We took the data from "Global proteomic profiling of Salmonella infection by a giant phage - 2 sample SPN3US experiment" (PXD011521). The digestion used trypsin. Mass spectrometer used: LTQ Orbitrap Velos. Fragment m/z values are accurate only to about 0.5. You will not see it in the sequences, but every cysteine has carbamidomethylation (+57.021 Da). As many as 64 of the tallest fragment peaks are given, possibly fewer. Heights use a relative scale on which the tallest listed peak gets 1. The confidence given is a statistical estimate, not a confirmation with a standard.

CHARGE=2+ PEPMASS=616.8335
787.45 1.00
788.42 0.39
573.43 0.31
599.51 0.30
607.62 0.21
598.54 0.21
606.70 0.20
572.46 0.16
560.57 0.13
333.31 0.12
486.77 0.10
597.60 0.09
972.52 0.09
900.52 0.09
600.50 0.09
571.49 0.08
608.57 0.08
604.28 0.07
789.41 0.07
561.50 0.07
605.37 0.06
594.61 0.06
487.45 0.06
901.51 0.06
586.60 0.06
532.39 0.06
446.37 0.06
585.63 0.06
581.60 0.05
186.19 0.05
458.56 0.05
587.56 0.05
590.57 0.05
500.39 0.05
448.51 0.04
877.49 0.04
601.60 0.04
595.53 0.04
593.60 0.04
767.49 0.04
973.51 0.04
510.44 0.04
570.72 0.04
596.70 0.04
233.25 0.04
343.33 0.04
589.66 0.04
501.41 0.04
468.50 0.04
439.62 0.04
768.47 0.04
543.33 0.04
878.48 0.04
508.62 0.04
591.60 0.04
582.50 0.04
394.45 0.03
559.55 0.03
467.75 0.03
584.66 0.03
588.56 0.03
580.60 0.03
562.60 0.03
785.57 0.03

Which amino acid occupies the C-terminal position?
The residue is arginine (R).

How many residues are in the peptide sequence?
Number of residues: 11.

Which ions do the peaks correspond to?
[(233.25, "a2"), (333.31, "y3"), (446.37, "b4"), (486.77, "y9(2+)"), (560.57, "y10(2+)"), (767.49, "b7-H2O"), (785.57, "b7"), (787.45, "y7"), (788.42, "y7 iso1"), (900.52, "b8"), (901.51, "b8 iso1"), (972.52, "y9"), (973.51, "y9 iso1")]

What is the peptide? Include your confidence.
LFGKPEIDGTR
Probability correct: 99%
Other candidates: none in contention